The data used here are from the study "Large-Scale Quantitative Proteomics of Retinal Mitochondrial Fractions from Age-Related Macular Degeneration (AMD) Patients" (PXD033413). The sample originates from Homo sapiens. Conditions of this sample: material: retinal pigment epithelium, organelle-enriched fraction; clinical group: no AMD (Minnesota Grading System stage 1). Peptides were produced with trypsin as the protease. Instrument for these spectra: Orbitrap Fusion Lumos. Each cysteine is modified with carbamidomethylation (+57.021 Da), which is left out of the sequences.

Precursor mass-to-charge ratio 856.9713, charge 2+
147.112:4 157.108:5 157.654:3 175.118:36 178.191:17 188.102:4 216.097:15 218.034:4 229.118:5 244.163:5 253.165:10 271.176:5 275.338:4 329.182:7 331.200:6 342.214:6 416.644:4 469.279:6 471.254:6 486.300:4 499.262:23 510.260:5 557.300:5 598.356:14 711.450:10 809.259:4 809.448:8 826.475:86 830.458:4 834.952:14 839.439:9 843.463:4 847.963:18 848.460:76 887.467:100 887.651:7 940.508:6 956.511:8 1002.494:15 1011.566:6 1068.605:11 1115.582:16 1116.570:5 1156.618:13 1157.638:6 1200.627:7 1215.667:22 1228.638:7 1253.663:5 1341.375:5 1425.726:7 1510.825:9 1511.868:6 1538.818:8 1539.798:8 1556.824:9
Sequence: RLTNILDGGAQNTALR
Probability: 99%
Mods: none | Formula: C71H125N25O24 | Intensity explained: 69% | Bonds covered: 10 of 15 | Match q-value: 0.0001 | Organism: Homo sapiens
Peaks accounted for:
147.112 4 ?
157.108 5 y1-H2O
157.654 3 ?
175.118 36 y1
178.191 17 ?
188.102 4 internal TN-CO
216.097 15 internal TN
218.034 4 ?
229.118 5 internal LD
244.163 5 ?
253.165 10 b2-NH3
271.176 5 y2-NH3
275.338 4 ?
329.182 7 internal LTN
331.200 6 ?
342.214 6 y3-NH3
416.644 4 ?
469.279 6 ?
471.254 6 ?
486.300 4 ?
499.262 23 ?
510.260 5 ?
557.300 5 y5-NH3
598.356 14 b5
711.450 10 b6
809.259 4 ?
809.448 8 b7-NH3
826.475 86 b7
830.458 4 y8
834.952 14 ?
839.439 9 ?
843.463 4 ?
847.963 18 p-H2O^2+
848.460 76 p-NH3^2+
887.467 100 y9
887.651 7 ?
940.508 6 b9
956.511 8 ?
1002.494 15 y10
1011.566 6 b10
1068.605 11 ?
1115.582 16 y11
1116.570 5 ?
1156.618 13 ?
1157.638 6 ?
1200.627 7 ?
1215.667 22 ?
1228.638 7 ?
1253.663 5 b12
1341.375 5 ?
1425.726 7 b14
1510.825 9 a15
1511.868 6 ?
1538.818 8 b15
1539.798 8 y15-NH3
1556.824 9 y15